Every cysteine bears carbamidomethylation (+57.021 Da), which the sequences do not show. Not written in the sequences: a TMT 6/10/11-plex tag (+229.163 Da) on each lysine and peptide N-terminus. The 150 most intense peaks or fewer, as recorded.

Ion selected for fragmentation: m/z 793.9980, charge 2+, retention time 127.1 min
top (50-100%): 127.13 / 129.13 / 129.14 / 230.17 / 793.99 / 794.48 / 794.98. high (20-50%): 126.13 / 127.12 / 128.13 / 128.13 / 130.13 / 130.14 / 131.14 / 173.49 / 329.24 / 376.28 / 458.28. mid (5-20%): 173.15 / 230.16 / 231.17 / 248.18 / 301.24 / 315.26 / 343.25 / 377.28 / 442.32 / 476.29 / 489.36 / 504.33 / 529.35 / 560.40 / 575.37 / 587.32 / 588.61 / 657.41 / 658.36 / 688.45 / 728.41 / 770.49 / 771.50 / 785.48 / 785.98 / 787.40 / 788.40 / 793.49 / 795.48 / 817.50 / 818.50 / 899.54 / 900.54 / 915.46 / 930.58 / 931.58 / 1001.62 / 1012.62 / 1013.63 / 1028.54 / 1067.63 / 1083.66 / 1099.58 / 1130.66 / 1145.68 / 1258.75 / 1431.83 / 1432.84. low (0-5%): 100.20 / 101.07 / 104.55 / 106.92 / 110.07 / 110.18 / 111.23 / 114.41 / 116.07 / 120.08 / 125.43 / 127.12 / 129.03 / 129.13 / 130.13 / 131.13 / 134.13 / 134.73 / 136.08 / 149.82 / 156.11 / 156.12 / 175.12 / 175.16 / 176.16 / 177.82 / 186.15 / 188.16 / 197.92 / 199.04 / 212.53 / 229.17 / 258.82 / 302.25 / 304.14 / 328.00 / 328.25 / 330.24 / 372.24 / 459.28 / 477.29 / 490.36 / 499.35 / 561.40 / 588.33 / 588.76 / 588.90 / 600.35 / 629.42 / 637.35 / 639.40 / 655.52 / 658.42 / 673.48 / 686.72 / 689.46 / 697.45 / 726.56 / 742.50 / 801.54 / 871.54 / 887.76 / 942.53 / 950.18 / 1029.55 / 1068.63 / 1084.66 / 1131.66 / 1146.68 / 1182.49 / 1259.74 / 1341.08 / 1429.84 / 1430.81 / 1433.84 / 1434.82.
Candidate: VLSQIELAQK (0.99)
Elemental formula: C66[13C]8H129N15[15N]2O20; Bond coverage: 9 of 9; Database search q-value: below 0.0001; Precursor neutral mass: 1585.981 Da; Stretches of unproven order: none
Peak annotations: 230.17 = whole tag; 793.99 = prec^2+; 129.13 = tag reporter; 127.13 = tag reporter; 129.14 = tag reporter; 128.13 = tag reporter; 130.13 = tag reporter; 128.13 = tag reporter; 126.13 = tag reporter; 131.14 = tag reporter; 376.28 = y1; 127.12 = tag reporter; 130.14 = tag reporter; 329.24 = b1; 442.32 = b2; 301.24 = a1; 899.54 = b6; 504.33 = y2; 575.37 = y3; 657.41 = b4; 688.45 = y4; 930.58 = y6; 817.50 = y5; 1258.75 = y9; 1012.62 = b7; 231.17 = whole tag isotope; 770.49 = b5; 529.35 = b3; 900.54 = b6 isotope; 1083.66 = b8; 931.58 = y6 isotope; 785.98 = prec-NH3^2+ isotope; 785.48 = prec-NH3^2+; 1013.63 = b7 isotope; 377.28 = y1 isotope; 1145.68 = y8; 818.50 = y5 isotope; 771.50 = b5 isotope; 1084.66 = b8 isotope; 658.42 = b4 isotope; 689.46 = y4 isotope; 639.40 = b4-H2O; 302.25 = a1 isotope; 330.24 = b1 isotope; 1146.68 = y8 isotope; 742.50 = a5; 871.54 = a6; 629.42 = a4; 130.13 = tag reporter; 127.12 = tag reporter; 131.13 = tag reporter; 101.07 = imm(Q); 129.13 = tag reporter

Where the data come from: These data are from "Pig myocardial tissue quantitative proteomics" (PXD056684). The biological source of the sample is Sus scrofa domesticus. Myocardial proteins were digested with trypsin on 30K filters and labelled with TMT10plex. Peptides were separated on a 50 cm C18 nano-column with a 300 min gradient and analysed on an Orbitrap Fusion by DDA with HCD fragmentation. Conditions of this sample: strain: Large White; material: myocardial tissue. Digestion of the proteins employed trypsin. The measurements used Orbitrap Fusion as the mass spectrometer and HCD for fragmentation.